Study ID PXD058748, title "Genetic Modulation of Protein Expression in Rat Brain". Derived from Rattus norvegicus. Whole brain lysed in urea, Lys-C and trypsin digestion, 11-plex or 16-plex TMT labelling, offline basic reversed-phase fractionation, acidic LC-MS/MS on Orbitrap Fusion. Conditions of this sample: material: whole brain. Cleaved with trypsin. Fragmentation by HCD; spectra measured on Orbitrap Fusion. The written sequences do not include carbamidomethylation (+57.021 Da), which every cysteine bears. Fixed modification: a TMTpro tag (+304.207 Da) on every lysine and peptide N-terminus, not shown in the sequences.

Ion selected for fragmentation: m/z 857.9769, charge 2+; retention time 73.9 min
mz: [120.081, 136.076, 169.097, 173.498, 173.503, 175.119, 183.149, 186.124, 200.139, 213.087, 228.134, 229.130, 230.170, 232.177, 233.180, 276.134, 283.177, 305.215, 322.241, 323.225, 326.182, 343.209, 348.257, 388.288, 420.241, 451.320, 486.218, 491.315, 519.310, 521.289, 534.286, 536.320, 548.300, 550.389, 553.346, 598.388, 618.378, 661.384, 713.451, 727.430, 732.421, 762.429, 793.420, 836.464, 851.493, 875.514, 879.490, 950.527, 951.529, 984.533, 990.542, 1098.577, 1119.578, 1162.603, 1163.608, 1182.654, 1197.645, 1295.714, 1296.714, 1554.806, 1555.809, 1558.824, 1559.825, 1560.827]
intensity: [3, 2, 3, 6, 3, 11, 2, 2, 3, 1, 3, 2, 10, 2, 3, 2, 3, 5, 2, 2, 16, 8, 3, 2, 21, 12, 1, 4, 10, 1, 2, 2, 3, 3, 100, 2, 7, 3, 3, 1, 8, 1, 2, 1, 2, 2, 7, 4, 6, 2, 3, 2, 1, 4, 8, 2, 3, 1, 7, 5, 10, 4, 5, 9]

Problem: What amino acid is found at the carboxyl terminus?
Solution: R, arginine.

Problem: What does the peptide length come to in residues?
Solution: 13 residues.

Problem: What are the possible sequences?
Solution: DVVNFAPDPLPAR
Chance of being right: 0.99
Lower-ranked matches: nothing close

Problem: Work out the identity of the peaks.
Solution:
y1 +R	175.119
y3 +PA	343.209
y5 +PL	553.346
y8 +APD	836.464
y12	1295.714
b1 +D	420.241
b2 +V	519.310
b3 +V	618.378
b4 +N	732.421
b5 +F	879.490
b6 +A	950.527
b8 +PD	1162.603
y2-17	229.130
y3-17	326.182
y5-17	536.320
a2	491.315
a5	851.493
internal AP	169.097
internal PD	213.087
immonium F	120.081
intact tag	305.215

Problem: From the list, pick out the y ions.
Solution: y1, y3, y5, y8 and y12.

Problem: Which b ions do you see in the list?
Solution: b1, b2, b3, b4, b5, b6 and b8.

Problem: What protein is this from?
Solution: Cytosolic endo-beta-N-acetylglucosaminidase (Engase, A6HL61), residues 51 to 63.

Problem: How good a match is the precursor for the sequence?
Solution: The calculated m/z comes out at 857.9760, for an error of +1.0 ppm.